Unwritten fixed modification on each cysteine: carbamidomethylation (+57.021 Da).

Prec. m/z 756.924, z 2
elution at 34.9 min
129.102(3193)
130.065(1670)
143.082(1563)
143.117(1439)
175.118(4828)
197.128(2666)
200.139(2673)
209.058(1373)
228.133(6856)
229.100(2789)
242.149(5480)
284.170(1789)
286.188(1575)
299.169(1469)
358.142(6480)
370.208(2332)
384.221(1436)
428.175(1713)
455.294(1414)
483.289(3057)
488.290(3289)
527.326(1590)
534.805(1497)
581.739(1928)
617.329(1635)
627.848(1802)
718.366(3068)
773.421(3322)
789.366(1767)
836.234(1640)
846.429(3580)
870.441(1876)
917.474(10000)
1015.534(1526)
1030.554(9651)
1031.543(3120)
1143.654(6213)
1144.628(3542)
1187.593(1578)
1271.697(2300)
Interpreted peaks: y5 = 488.290, y6 = 617.329, y8 = 846.429, y9 = 917.474, y10 = 1030.554, y11 = 1143.654, y12 = 1271.697, b2 = 143.082, b3 = 242.149, b4 = 370.208, b5 = 483.289, y1-H2O = 129.102, y2-NH3 = 286.188, y12-NH3 2+ = 627.848, a5 = 455.294, internal VQ-CO = 200.139, internal VQ = 228.133, internal AVQ = 299.169
ID: AAVQLLAQTEGAGRK [0.99]
Calculated mass: 1511.8420 Da | Matched intensity: 56% | Backbone bonds with an ion: 8 of 14 | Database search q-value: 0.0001 | Taxon: Nitrospira moscoviensis | Stretches of unproven order: Q8-T9, G11-K15

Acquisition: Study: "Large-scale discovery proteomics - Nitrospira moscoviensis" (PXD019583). Species sampled: Nitrospira moscoviensis. The sample: run type: fraction series; strain: M-1; genome: NZ_CP011801.1; material: cells; medium: NOB mineral salts medium with nitrite; setting: membrane bioreactor, steady state; extract: soluble protein fraction, high pH reversed-phase fractionated; fraction: high pH fraction 4. Peptides were produced with trypsin as the protease. Instrument for these spectra: Q Exactive.